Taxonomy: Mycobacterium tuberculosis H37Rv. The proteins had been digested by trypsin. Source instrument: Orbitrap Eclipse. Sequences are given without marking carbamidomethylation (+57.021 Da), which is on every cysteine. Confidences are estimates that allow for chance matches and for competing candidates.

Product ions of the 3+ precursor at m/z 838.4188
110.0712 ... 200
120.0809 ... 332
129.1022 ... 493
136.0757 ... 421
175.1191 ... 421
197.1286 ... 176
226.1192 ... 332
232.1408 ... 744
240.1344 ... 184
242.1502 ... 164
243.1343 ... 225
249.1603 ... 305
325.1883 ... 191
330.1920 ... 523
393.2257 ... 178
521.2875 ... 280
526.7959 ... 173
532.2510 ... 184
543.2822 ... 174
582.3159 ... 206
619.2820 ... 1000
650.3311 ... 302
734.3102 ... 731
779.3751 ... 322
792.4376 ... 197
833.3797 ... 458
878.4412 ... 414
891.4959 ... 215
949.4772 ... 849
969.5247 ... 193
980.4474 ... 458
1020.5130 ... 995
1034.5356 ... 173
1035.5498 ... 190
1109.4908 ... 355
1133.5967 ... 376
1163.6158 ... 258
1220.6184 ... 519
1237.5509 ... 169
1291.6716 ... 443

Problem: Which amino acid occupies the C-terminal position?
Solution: R, arginine.

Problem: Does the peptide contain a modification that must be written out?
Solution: Yes. The peptide carries the following: deamidation on N23.

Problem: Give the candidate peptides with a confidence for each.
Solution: DKGVALAHVSGQIQEFVDSGAGN(+0.98)GR [very likely]

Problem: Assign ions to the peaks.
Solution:
175.12  y1
232.14  y2
532.25  y6
619.28  y7
734.31  y8
833.38  y9
980.45  y10
1109.49  y11
1237.55  y12
792.44  b8
891.50  b9
1035.55  b11
1163.62  b12
582.32  b12^2
226.12  b2-H2O
242.15  internal QI
393.23  internal ALAH
110.07  imm H
120.08  imm F

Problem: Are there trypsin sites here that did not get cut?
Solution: 1; cleavage was missed after K2.

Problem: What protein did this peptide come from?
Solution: Broad-specificity linear acyl-CoA dehydrogenase FadE5 (fadE5, O53666), residues 465 to 489.